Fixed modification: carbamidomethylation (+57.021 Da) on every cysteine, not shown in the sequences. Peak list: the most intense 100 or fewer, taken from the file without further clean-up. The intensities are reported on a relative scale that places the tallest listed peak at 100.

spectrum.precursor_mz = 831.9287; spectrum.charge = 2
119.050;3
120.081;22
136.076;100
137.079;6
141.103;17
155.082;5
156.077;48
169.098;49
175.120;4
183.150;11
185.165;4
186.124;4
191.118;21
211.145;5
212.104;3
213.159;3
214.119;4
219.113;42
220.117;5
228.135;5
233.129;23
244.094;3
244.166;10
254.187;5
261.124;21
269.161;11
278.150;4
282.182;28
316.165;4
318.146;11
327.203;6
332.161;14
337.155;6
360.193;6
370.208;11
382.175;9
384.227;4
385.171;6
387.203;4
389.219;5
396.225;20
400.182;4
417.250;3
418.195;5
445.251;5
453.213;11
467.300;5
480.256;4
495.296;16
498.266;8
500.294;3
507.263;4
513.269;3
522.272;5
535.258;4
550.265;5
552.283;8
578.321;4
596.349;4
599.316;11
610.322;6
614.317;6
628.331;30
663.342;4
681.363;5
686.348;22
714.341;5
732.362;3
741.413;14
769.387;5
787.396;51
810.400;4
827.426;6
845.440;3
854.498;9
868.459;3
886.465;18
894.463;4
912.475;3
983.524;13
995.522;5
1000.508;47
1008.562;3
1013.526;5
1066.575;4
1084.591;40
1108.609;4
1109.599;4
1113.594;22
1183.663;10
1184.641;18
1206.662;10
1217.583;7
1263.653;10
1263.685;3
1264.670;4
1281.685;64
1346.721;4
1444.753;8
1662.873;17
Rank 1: FAYPAINVTSTQTLH
Probability correct: 99%
PTMs: none
Monoisotopic mass: 1661.8413 Da
Error: +0.9 ppm
Bonds covered: 12 of 14
Taxon: Streptomyces rimosus
Peptide ends: one end was not made by the enzyme
Order taken from the database: F1-A2, P4-A5
Peak assignments:
y1: 156.077
y2: 269.161
y3: 370.208
y4: 498.266
y5: 599.316
y6: 686.348
y7: 787.396
y8: 886.465
y9: 1000.508
y10: 1113.594
y12: 1281.685
y13: 1444.753
b2: 219.113
b3: 382.175
b5: 550.265
y4-H2O: 480.256
y7-H2O: 769.387
y8-H2O: 868.459
a2: 191.118
a5: 522.272
int. PA-CO: 141.103
int. PA: 169.098
int. NV-CO: 186.124
int. NV: 214.119
int. IN: 228.135
int. YP-CO: 233.129
int. YP: 261.124
int. PAI: 282.182
int. INV: 327.203
int. AYP: 332.161
int. PAIN: 396.225
int. TSTQ: 418.195
int. PAINV: 495.296
immonium F: 120.081
immonium Y: 136.076
immonium Y 13C: 137.079
b2 13C: 220.117

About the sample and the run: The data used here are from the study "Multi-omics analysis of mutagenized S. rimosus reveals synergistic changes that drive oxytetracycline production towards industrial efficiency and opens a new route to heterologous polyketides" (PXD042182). The sample was sourced from Streptomyces rimosus subsp. rimosus. Experimental condition: material: cells. Digest: trypsin. Measured on Q Exactive HF. The peak lists were processed by MaxQuant, which moves fragments of known charge to their 1+ m/z.